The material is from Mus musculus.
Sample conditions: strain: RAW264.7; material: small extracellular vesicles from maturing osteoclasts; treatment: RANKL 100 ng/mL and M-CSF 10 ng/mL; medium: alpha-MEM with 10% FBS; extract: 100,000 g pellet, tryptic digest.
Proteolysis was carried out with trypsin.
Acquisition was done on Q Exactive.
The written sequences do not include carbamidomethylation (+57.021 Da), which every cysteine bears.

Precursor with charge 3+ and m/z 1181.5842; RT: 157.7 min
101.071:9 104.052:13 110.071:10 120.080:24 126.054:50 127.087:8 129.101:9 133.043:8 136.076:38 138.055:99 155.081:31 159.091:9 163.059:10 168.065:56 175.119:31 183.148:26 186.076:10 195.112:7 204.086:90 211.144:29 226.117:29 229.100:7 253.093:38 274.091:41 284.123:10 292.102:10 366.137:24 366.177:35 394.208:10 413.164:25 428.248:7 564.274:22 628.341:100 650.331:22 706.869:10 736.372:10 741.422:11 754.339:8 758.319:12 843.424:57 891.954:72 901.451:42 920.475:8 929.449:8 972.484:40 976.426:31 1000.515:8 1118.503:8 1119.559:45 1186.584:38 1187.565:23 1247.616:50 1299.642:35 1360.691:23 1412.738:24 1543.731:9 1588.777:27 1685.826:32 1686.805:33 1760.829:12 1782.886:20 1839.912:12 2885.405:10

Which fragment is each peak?
- y5, 628.341
- y15²⁺, 891.954
- y14²⁺, 843.424
- y10, 1247.616
- y9, 1119.559
- y7, 901.451
- y8, 972.484
- b11, 1186.584
- b2, 253.093
- b3, 366.177
- b12, 1299.642
- y14, 1685.826
- internal-PG, 155.081
- y1, 175.119
- b9, 976.426
- internal-LP, 211.144
- y13, 1588.777
- internal-LP-CO, 183.148
- internal-PGEE, 413.164
- imm. F, 120.080
- b13, 1412.738
- y11, 1360.691
- b12²⁺, 650.331
- b5, 564.274
- y15, 1782.886
- imm. M, 104.052
- y16, 1839.912
- b16, 1760.829
- y6, 741.422
- internal-PGE, 284.123
- b13²⁺, 706.869
- imm. H, 110.071
- imm. Q, 101.071
- internal-PG-CO, 127.087
- imm. C(cam), 133.043
- b17²⁺, 929.449
- y16²⁺, 920.475
- internal-PM, 229.100
- internal-PP, 195.112

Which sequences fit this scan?
DHLPTPGEEPLILMCGPPPMIQFACLPNLER
Assignment confidence: 99%

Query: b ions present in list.
b2, b3, b5, b9, b11, b12, b13, b16 and b17.

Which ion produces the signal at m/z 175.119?
m/z 175.119 is labelled y1, which refers to the last residue (R), charge 1+.